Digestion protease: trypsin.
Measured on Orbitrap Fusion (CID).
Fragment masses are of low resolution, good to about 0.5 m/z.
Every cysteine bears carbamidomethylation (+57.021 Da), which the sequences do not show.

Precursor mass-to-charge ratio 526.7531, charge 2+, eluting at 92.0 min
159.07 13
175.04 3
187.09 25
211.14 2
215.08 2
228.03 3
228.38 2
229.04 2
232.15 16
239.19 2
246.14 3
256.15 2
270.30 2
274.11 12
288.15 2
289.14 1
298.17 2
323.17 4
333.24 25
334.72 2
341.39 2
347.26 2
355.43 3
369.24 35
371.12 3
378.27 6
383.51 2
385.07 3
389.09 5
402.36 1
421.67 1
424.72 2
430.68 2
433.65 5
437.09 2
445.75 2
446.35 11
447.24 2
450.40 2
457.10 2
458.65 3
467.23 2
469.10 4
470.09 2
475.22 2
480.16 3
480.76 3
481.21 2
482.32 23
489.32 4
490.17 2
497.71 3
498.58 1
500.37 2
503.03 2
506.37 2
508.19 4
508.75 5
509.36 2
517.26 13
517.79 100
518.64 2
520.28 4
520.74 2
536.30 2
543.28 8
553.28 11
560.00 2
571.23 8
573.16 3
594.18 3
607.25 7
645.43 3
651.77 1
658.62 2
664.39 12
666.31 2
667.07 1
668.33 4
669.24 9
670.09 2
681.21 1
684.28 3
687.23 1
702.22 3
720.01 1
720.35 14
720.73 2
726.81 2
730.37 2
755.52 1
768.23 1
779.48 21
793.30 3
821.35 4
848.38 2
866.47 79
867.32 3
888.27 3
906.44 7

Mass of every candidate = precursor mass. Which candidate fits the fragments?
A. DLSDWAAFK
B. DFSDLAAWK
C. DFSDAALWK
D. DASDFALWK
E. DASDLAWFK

D, peptide DASDFALWK. Matched b and y fragment ions: 5 for A, 5 for B, 8 for C, 15 for D and 11 for E.

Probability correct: 99%
Fragment annotation: [(333.24, "y2"), (446.35, "y3"), (517.26, "y4"), (664.39, "y5"), (779.48, "y6"), (866.47, "y7"), (187.09, "b2"), (274.11, "b3"), (389.09, "b4"), (536.30, "b5"), (607.25, "b6"), (720.35, "b7"), (906.44, "b8"), (500.37, "y4-NH3"), (848.38, "y7-H2O"), (256.15, "b3-H2O"), (371.12, "b4-H2O"), (246.14, "a3"), (508.19, "a5"), (517.79, "p-H2O++"), (447.24, "y3 M+1"), (867.32, "y7 M+1")]